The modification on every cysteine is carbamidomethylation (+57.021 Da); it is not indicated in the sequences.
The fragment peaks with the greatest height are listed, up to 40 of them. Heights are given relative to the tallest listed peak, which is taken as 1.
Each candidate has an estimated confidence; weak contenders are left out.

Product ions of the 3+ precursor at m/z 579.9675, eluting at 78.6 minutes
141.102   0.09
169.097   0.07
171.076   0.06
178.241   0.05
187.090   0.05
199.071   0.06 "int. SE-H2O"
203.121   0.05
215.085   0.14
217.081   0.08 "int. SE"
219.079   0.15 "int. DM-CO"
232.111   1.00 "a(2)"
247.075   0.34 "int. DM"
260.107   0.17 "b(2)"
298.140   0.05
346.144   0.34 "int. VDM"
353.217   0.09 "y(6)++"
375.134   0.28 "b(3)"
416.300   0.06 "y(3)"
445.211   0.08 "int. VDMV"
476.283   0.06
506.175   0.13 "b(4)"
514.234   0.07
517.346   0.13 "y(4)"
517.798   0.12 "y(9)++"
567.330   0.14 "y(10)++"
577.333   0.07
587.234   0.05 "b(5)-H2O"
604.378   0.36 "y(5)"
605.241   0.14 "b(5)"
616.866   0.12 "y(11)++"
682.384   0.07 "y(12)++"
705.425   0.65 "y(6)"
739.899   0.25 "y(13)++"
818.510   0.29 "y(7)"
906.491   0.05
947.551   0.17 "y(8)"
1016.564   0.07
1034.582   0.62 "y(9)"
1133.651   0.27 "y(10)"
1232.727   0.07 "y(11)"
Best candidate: CVDMVVSELTSTIRK
Est. probability: 99%
Modified residues: only the fixed ones
Molecular formula: C72H128N20O25S2
Calculated monoisotopic mass: 1736.8801 Da
Bonds covered: 11 of 14
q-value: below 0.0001
Protein match: Isoform 3 of Dynamin-1 (Dnm1, P39053-3)
Observed mass: 1736.881 Da

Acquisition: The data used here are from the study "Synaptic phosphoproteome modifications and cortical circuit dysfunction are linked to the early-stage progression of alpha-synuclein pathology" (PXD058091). The material is from Mus musculus. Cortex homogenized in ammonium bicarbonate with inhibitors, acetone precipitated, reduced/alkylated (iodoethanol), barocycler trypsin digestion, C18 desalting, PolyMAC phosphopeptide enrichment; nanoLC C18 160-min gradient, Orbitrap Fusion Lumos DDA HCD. The sample: strain: C57; material: sensorimotor cortex homogenate; treatment: alpha-synuclein preformed fibrils; time: 3 months post-injection; extract: phosphopeptide enrichment (PolyMAC). For digestion, trypsin was used. Fragment spectra were generated by HCD and measured on Orbitrap Fusion Lumos.